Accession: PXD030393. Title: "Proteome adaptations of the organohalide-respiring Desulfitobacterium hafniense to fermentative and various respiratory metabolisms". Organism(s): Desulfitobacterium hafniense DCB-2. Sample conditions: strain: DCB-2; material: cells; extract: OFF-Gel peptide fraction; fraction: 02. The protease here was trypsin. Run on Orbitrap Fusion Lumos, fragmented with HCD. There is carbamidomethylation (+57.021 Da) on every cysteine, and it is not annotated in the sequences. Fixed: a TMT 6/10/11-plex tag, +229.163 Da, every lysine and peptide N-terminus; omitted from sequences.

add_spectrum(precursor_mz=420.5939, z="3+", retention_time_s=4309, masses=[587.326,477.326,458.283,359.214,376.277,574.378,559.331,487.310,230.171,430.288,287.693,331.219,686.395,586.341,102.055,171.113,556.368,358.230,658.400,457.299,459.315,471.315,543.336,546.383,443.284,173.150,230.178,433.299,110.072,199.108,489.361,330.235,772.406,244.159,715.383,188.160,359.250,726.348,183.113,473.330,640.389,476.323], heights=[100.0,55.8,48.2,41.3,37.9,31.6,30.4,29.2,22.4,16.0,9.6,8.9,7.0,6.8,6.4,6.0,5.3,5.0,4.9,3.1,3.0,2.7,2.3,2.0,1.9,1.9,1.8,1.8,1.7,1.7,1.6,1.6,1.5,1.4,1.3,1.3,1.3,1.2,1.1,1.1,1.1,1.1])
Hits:
  EVEVPTK: 0.95
Monoisotopic mass: 1258.7538 Da
Explained intensity: 85%
Backbone bonds with an ion: 6 of 6
From protein: Periplasmic binding protein (Dhaf_0343, B8G1N7)
Protein's organism: Desulfitobacterium hafniense
Precursor neutral mass: 1258.760 Da
Assignments:
immonium E 102.055
int. PT-28 171.113
int. PT 199.108
tag ion 230.171
y3^2 287.693
a1 331.219
b1 359.214
y1-17 359.250
y1 376.277
a2 430.288
b2 458.283
y2-18 459.315
y2 477.326
y3-18 556.368
a3 559.331
y3 574.378
b3 587.326
a4 658.400
b4 686.395